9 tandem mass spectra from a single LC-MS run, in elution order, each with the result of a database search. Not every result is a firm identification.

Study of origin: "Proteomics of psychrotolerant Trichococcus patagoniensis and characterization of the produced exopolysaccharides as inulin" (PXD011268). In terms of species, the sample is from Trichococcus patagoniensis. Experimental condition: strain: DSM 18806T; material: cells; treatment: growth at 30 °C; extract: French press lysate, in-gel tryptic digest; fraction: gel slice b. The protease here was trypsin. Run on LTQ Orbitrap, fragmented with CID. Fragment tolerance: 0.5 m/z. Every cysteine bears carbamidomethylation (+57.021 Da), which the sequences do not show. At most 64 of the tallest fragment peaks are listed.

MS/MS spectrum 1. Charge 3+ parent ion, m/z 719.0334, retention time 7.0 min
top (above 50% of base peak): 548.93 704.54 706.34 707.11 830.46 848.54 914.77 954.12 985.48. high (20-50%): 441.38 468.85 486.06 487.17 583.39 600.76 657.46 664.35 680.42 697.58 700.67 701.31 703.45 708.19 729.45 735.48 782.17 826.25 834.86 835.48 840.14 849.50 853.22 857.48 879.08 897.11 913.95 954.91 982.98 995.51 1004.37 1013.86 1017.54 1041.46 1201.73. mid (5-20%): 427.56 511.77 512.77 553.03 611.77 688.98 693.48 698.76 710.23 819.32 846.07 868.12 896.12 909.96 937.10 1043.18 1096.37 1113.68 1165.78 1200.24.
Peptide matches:
1) NTNRPAQATSQAGQNRPNTK as its M+1 isotope | fairly confident
Assigned peaks: 486.06 b(4), 583.39 b(5), 600.76 y(11)^2, 611.77 b(12)-H2O^2, 729.45 y(6), 782.17 b(7), 834.86 y(16)^2, 848.54 b(16)^2, 853.22 b(8), 857.48 y(7), 897.11 b(17)^2, 954.12 b(18)^2, 985.48 y(9), 995.51 b(19)-H2O^2, 1004.37 b(19)^2, 1041.46 b(10), 1113.68 y(10)

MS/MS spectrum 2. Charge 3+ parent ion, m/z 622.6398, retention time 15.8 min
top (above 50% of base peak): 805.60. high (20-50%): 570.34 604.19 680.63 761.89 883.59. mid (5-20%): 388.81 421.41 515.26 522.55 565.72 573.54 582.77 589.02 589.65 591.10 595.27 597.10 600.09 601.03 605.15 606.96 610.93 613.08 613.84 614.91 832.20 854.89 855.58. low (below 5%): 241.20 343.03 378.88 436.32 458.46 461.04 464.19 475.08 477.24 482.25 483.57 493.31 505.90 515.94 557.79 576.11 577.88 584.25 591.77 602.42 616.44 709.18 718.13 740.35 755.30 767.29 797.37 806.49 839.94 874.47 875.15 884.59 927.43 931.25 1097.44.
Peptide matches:
1) VGVSYMNENDRPAKER as its M+1 isotope | confident
Assigned peaks: 493.31 y(8)^2, 557.79 y(9)^2, 570.34 y(14)^3, 600.09 y(5), 614.91 y(10)^2, 680.63 y(11)^2, 761.89 y(12)^2, 805.60 y(13)^2, 854.89 y(14)^2, 883.59 y(15)^2

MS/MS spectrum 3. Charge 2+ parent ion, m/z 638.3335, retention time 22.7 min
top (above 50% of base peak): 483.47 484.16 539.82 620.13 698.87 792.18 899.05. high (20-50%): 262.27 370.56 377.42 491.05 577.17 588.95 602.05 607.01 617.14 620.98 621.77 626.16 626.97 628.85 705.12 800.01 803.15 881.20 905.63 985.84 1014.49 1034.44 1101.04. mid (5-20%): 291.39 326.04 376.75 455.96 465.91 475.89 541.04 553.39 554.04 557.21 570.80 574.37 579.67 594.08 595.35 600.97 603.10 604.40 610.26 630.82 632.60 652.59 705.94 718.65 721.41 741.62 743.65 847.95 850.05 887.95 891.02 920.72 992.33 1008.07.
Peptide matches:
1) GLAEISQTVN[+0.9840]SR | confident
Assigned peaks: 484.16 b(5), 553.39 y(10)^2 or b(6)-H2O, 577.17 y(5), 628.85 precursor-H2O^2, 705.12 y(6), 792.18 y(7), 1014.49 b(10), 1034.44 y(9)

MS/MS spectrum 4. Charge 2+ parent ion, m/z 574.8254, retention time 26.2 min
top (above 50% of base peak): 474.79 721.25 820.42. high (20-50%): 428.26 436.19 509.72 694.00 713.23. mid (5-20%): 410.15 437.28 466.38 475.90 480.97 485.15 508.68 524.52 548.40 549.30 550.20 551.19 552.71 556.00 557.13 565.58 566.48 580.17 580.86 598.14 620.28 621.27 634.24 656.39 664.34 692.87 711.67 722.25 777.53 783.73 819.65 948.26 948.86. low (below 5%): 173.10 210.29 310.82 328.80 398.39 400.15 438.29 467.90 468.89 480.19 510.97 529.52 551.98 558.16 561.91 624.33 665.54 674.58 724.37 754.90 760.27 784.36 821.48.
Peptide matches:
1) TVKVGIN[+0.9840]GFGR | confident
Assigned peaks: 173.10 a(2), 400.15 a(4), 410.15 b(4)-H2O, 428.26 b(4), 436.19 y(4), 437.28 y(4) 13C, 474.79 y(9)^2, 551.19 y(5), 565.58 precursor-H2O^2, 664.34 y(6), 665.54 y(6) 13C, 713.23 b(7), 721.25 y(7), 722.25 y(7) 13C, 820.42 y(8), 821.48 y(8) 13C

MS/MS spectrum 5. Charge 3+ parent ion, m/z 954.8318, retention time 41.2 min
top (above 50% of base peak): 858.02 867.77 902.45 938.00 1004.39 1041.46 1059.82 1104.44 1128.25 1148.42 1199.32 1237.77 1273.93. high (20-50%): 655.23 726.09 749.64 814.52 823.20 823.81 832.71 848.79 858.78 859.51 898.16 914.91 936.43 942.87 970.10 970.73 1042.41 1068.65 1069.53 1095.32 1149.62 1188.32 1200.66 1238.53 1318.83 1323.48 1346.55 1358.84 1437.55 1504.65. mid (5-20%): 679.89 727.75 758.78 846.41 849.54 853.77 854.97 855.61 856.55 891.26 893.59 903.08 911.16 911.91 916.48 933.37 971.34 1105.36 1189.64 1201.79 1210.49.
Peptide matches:
1) PESELLNDHLPIGTFASADEAPAVAVAK | confident
Assigned peaks: 655.23 y(7), 679.89 b(12)^2, 726.09 y(8), 758.78 b(14)^2, 832.71 b(15)^2, 858.02 y(18)^2, 867.77 b(16)^2, 898.16 b(8), 911.16 b(17)^2, 914.91 y(19)^2, 1004.39 b(19)^2, 1041.46 y(11), 1042.41 y(11) 13C, 1104.44 b(21)^2, 1128.25 y(12), 1148.42 b(10), 1188.32 b(23)^2, 1199.32 y(13), 1210.49 y(24)^2, 1237.77 b(24)^2, 1273.93 b(25)^2, 1318.83 y(26)^2, 1323.48 b(26)^2, 1346.55 y(14), 1358.84 b(27)^2, 1504.65 y(16)

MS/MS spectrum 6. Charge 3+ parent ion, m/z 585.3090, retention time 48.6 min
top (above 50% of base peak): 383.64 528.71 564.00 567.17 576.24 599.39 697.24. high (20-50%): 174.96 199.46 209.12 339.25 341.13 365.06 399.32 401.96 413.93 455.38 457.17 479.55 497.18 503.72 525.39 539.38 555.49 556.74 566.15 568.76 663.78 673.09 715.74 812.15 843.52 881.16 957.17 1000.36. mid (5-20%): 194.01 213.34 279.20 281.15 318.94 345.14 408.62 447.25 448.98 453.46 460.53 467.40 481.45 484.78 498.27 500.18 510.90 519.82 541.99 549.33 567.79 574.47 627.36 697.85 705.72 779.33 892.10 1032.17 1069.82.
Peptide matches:
1) ASGENNSAILVAAFFNK as its M+1 isotope | tentative
Assigned peaks: 345.14 b(4), 413.93 b(9)-H2O^2, 455.38 y(8)^2, 479.55 b(10)^2, 519.82 b(11)-H2O^2, 528.71 b(11)^2, 555.49 y(4) or b(12)-H2O^2, 697.24 y(6), 779.33 y(7)-NH3

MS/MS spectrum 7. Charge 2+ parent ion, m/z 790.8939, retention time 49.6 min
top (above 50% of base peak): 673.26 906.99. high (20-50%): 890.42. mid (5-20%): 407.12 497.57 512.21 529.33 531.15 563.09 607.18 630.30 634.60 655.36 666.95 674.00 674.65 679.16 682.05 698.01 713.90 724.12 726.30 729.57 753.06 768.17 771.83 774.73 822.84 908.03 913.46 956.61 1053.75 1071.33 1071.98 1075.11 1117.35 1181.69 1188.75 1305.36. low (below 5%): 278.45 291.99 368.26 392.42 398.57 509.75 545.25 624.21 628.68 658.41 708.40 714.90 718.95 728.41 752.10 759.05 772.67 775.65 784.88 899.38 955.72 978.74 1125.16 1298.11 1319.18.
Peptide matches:
1) DMDFDGLIPALSTGK as its M+1 isotope | confident
Assigned peaks: 624.21 b(5), 655.36 y(7)-H2O, 673.26 y(7), 899.38 y(9), 906.99 b(8), 908.03 b(8) 13C, 956.61 y(10), 1071.33 y(11)

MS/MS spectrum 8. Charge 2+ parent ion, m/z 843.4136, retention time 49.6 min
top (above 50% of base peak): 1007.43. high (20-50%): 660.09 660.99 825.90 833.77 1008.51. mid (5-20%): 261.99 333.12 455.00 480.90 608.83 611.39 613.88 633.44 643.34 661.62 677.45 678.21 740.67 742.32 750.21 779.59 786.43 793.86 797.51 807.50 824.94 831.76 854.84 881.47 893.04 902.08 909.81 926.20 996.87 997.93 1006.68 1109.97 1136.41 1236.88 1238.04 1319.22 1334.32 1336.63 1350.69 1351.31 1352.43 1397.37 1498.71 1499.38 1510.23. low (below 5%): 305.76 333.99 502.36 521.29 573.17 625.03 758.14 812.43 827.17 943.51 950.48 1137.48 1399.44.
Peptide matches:
1) WFNTEPLWFDTTK as its M+1 isotope | confident
Assigned peaks: 521.29 a(4), 611.39 y(5), 660.09 b(5)-H2O, 678.21 b(5), 750.21 y(12)^2, 758.14 b(6)-NH3, 797.51 y(6), 833.77 precursor-H2O^2, 1007.43 y(8), 1008.51 y(8) 13C, 1136.41 y(9), 1137.48 y(9) 13C, 1336.63 b(10), 1498.71 y(12)

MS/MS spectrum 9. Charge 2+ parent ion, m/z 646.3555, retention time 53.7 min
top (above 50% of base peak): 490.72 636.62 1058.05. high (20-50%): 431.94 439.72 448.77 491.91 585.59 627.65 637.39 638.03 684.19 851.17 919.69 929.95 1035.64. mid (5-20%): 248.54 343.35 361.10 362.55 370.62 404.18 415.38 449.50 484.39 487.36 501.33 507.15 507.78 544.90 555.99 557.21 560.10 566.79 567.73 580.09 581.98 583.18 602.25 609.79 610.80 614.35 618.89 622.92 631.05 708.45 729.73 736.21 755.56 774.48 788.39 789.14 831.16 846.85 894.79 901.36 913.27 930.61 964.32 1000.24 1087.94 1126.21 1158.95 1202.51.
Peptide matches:
1) ALAALDEFVQTI as its M+1 isotope | confident
Assigned peaks: 361.10 y(3), 636.62 precursor-H2O^2, 684.19 b(7), 736.21 y(6), 831.16 b(8), 851.17 y(7), 964.32 y(8), 1035.64 y(9), 1202.51 y(11)-NH3